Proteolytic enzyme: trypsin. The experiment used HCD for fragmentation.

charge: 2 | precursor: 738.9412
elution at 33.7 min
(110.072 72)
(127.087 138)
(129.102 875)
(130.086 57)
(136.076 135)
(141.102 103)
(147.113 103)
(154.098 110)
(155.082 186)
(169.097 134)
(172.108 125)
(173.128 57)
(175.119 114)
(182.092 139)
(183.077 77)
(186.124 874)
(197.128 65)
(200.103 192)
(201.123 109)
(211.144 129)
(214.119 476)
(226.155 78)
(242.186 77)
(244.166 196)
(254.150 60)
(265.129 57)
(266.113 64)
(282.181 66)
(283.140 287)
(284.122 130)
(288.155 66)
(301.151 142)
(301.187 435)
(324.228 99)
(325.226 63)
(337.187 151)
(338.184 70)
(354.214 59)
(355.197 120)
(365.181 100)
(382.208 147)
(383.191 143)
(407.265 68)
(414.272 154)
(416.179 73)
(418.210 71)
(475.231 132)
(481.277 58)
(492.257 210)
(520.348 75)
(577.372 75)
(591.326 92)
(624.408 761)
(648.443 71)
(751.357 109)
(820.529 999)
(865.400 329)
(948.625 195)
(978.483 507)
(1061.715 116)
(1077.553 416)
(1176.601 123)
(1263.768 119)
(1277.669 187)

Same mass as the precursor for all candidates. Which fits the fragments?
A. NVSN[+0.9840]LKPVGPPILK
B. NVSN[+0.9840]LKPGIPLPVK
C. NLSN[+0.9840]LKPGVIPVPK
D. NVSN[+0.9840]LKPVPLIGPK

The answer is D. b and y ions matched: 9 for A, 8 for B, 2 for C and 12 for D.

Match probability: 99%
Peaks accounted for:
  127.087 internal GP-CO
  129.102 y1-H2O
  130.086 y1-NH3
  147.113 y1
  155.082 internal GP
  186.124 a2
  197.128 internal PV
  211.144 internal PL
  214.119 b2
  226.155 y2-H2O
  242.186 internal LK
  244.166 y2
  283.140 b3-H2O
  284.122 b3-NH3
  301.151 b3
  301.187 y3
  324.228 internal PLI
  325.226 internal KPV
  407.265 internal PVPL
  414.272 y4
  416.179 b4
  520.348 internal PVPLI
  577.372 internal PVPLIG
  624.408 y6
  820.529 y8
  948.625 y9
  1061.715 y10
  1263.768 y12
Probably co-isolated: QATVVLNC[+57.0215]VGPYR (2+), giving y1 175.119, b2 200.103, y2 338.184, y4 492.257, y5 591.326, y6 751.357, y7 865.400, y8 978.483, y9 1077.553, y11 1277.669